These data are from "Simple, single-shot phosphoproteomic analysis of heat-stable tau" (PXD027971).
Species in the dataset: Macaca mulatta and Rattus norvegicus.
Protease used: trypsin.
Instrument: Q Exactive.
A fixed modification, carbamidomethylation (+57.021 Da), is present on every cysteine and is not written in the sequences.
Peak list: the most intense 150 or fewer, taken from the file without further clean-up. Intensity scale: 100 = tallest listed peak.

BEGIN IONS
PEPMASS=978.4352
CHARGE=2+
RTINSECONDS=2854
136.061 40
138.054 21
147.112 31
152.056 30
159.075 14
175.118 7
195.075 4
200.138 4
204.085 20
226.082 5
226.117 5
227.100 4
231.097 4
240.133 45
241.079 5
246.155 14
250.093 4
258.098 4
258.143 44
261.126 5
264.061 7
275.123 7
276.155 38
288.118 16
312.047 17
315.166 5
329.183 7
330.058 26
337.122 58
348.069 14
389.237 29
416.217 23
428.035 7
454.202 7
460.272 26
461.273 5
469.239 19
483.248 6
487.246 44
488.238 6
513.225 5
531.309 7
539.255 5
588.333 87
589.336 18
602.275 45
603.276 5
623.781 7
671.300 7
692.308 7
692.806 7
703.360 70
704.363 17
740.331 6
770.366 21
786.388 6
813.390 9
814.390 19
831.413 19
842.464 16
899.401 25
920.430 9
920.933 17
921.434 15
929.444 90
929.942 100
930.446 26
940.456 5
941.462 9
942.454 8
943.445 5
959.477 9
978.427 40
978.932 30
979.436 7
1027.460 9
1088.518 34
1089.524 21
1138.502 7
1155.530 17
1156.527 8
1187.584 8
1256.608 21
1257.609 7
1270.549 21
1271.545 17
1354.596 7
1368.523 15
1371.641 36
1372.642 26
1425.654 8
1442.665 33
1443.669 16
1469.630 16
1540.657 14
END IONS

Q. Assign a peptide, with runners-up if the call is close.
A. SAEKADS(ph)VEQQDGAALEK
Conf.: 99%
Close rivals: nothing close

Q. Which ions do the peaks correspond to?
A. y1 = 147.112, b2 = 159.075, internal KA = 200.138, y2-H2O = 258.143, y2 = 276.155, b3 = 288.118, internal KAD = 315.166, internal AEK = 329.183, y3 = 389.237, b4 = 416.217, y4 = 460.272, y4 13C = 461.273, b5-H2O = 469.239, b5 = 487.246, y5 = 531.309, y6 = 588.333, y6 13C = 589.336, b6 = 602.275, b6 13C = 603.276, b7-H3PO4 = 671.300, y7 = 703.360, y7 13C = 704.363, b8-H3PO4 = 770.366, y8-NH3 = 814.390, y8 = 831.413, y16++ = 899.401, precursor-H3PO4++ = 929.444, precursor-H3PO4++ 13C = 929.942, precursor-H3PO4++ 13C2 = 930.446, y9-H2O = 941.462, y9-NH3 = 942.454, y9 = 959.477, precursor++ = 978.427, precursor++ 13C = 978.932, precursor++ 13C2 = 979.436, b10-H3PO4 = 1027.460, y10 = 1088.518, y10 13C = 1089.524, b11-H3PO4 = 1155.530, b11-H3PO4 13C = 1156.527, y11 = 1187.584, y12-H3PO4 = 1256.608, y12-H3PO4 13C = 1257.609, b12-H3PO4 = 1270.549, b12-H3PO4 13C = 1271.545, y12 = 1354.596, b12 = 1368.523, y13-H3PO4 = 1371.641, y13-H3PO4 13C = 1372.642, y14-H3PO4 = 1442.665, y14-H3PO4 13C = 1443.669, y13 = 1469.630, y14 = 1540.657